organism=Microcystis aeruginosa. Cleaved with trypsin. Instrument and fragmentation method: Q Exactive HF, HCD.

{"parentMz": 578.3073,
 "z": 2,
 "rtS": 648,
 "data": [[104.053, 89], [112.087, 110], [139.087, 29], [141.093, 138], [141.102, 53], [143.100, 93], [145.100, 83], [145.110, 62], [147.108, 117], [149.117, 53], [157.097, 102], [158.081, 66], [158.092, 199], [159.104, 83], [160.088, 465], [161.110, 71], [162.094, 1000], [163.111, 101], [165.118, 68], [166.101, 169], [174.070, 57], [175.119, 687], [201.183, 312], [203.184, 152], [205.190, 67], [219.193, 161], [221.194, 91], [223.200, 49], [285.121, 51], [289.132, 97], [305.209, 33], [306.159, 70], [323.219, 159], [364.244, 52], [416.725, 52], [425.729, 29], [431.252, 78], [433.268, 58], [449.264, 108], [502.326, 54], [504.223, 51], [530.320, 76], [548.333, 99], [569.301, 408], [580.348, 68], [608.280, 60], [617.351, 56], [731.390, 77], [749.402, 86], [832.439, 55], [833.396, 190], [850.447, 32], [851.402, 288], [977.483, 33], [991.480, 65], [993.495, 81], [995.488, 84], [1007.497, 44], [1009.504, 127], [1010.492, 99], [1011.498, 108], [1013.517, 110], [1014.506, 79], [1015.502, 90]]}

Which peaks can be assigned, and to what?
175.119 y1; 306.159 y2; 608.280 y5; 449.264 b2; 548.333 b3; 749.402 b5; 850.447 b6; 158.092 y1-NH3; 289.132 y2-NH3; 504.223 y4-NH3; 431.252 b2-H2O; 530.320 b3-H2O; 617.351 b4-H2O; 731.390 b5-H2O; 832.439 b6-H2O; 569.301 precursor-H2O++; 104.053 imm M; 112.087 imm R-NH3; 305.209 tag ion

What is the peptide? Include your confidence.
* [+304.2054]-SGVSNTMR 0.98

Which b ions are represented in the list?
b2, b3, b5 and b6.